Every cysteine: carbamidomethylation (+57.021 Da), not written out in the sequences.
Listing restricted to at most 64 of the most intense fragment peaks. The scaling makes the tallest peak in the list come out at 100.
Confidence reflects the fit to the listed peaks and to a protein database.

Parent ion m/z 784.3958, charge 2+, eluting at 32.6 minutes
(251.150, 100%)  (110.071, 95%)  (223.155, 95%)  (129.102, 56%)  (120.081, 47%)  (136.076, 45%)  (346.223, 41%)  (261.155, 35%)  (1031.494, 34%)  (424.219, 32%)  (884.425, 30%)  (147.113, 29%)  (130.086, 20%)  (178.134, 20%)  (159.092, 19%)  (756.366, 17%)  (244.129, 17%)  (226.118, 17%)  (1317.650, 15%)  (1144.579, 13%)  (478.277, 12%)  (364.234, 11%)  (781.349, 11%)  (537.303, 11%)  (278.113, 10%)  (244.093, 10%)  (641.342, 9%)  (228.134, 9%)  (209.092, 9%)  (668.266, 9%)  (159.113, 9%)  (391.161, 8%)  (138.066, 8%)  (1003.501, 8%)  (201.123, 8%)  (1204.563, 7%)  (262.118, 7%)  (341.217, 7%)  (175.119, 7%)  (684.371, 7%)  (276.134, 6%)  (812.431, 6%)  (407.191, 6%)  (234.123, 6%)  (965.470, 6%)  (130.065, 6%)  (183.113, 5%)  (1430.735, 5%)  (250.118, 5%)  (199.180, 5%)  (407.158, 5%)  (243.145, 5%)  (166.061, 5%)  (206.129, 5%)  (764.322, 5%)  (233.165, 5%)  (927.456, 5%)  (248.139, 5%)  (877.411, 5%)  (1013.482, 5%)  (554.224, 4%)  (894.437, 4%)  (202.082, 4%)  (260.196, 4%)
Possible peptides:
1. HLLNYDQFIYNK (99%)
Formula: C74H106N18O20
Monoisotopic mass: 1566.7831 Da
Share of listed intensity explained: 83%
Backbone bonds with an ion: 11 of 11
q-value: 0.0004
Measured neutral mass: 1566.777 Da
Peak annotations:
(251.150, 100%)[b2+]  (110.071, 95%)[imm. H]  (223.155, 95%)[a2+]  (129.102, 56%)[y1-H2O+]  (120.081, 47%)[imm. F]  (136.076, 45%)[imm. Y]  (346.223, 41%)[b3-H2O+]  (261.155, 35%)[y2+]  (1031.494, 34%)[b8+]  (424.219, 32%)[y3+]  (884.425, 30%)[b7+]  (147.113, 29%)[y1+]  (130.086, 20%)[y1-NH3+]  (178.134, 20%)[?]  (159.092, 19%)[?]  (756.366, 17%)[b6+]  (244.129, 17%)[y2-NH3+]  (226.118, 17%)[?]  (1317.650, 15%)[y10+]  (1144.579, 13%)[b9+]  (478.277, 12%)[b4+]  (364.234, 11%)[b3+]  (781.349, 11%)[?]  (537.303, 11%)[y4+]  (278.113, 10%)[internal NY]  (244.093, 10%)[internal DQ]  (641.342, 9%)[b5+]  (228.134, 9%)[internal LN]  (209.092, 9%)[?]  (668.266, 9%)[?]  (159.113, 9%)[?]  (391.161, 8%)[internal DQF]  (138.066, 8%)[?]  (1003.501, 8%)[a8+]  (201.123, 8%)[?]  (1204.563, 7%)[y9+]  (262.118, 7%)[?]  (341.217, 7%)[internal LLN]  (175.119, 7%)[?]  (684.371, 7%)[y5+]  (276.134, 6%)[internal QF]  (812.431, 6%)[y6+]  (407.191, 6%)[y3-NH3+]  (234.123, 6%)[?]  (965.470, 6%)[?]  (130.065, 6%)[?]  (183.113, 5%)[?]  (1430.735, 5%)[y11+]  (250.118, 5%)[internal NY-CO]  (199.180, 5%)[?]  (407.158, 5%)[internal YDQ]  (243.145, 5%)[y2-H2O+]  (166.061, 5%)[?]  (206.129, 5%)[?]  (764.322, 5%)[?]  (233.165, 5%)[?]  (927.456, 5%)[y7+]  (248.139, 5%)[internal QF-CO]  (877.411, 5%)[?]  (1013.482, 5%)[b8-H2O+]  (554.224, 4%)[internal YDQF]  (894.437, 4%)[?]  (202.082, 4%)[?]  (260.196, 4%)[?]

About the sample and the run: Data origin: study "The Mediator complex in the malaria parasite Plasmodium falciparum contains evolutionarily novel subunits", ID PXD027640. The sample was taken from Plasmodium falciparum 3D7. Recorded for this sample: strain: 3D7; genotype: PfMed31 HA-tagged; treatment: bait: PfMed31-HA. Proteolytic enzyme: trypsin. Recorded on Q Exactive.